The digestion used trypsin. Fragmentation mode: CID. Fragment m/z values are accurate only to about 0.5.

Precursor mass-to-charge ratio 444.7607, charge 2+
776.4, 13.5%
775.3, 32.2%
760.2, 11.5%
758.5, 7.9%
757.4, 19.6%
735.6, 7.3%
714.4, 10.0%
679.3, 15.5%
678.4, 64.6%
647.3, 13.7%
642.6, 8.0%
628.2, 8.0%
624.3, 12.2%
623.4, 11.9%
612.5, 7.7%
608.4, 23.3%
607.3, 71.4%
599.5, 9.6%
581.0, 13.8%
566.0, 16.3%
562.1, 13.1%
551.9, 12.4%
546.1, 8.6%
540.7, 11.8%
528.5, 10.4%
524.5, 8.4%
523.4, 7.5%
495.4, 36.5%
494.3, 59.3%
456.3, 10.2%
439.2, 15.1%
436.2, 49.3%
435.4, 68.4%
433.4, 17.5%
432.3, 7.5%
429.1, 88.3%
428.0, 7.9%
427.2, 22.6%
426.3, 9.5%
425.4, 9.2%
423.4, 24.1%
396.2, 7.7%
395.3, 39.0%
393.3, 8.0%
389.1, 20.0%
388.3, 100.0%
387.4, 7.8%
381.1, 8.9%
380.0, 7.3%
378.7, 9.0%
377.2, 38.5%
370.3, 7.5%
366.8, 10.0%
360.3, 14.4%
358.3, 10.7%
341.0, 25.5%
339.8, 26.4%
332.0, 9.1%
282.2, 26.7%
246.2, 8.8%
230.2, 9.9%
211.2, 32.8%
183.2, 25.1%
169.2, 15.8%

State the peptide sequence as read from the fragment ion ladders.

The 2+ precursor at m/z 444.7607 corresponds to a neutral mass of 887.507 Da.

Reading from the C-terminal end, the y series starts at water plus a proton (19.018):
y ion 395.3: +376.3 = a stretch that the mass alone does not identify
y ion 607.3: +212.0 = a gap, perhaps D + P, or L/I + V
y ion 678.4: +71.1 = A
y ion 775.3: +96.9 = P
Whole peptide (MH+) minus the last y ion: 113.2 = L/I

The b-ion series, read from the N-terminus, with a start of 1.007 (one proton):
b2 211.2: +210.2 = a gap, perhaps L/I + P
b3 282.2: +71.0 = A
b5 494.3: +212.1 = a gap, perhaps D + P, or L/I + V
b6 623.4: +129.1 = E
b ion 757.4: +134.0 = a stretch that the mass alone does not identify
What remains between the final b ion and the whole peptide (MH+, less water)? 113.1 = L/I

From these steps alone: LPA(212.1 Da)E(134.0 Da)L. Each L may be isoleucine.

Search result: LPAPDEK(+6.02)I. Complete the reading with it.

- PD: calculated 212.080, observed 212.1
- K(+6.02): calculated 134.115, observed 134.0
The peptide's calculated mass is 887.506 Da.

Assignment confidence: firm, 99%
Interpreted peaks:
| m/z | ion |
|---|---|
| 395.3 | y3 |
| 607.3 | y5 |
| 678.4 | y6 |
| 339.8 | y6++ |
| 775.3 | y7 |
| 388.3 | y7++ |
| 211.2 | b2 |
| 282.2 | b3 |
| 494.3 | b5 |
| 623.4 | b6 |
| 757.4 | b7 |
| 183.2 | a2 |
| 435.4 | prec-H2O++ |
| 396.2 | y3 M+1 |
| 608.4 | y5 M+1 |
| 679.3 | y6 M+1 |
| 776.4 | y7 M+1 |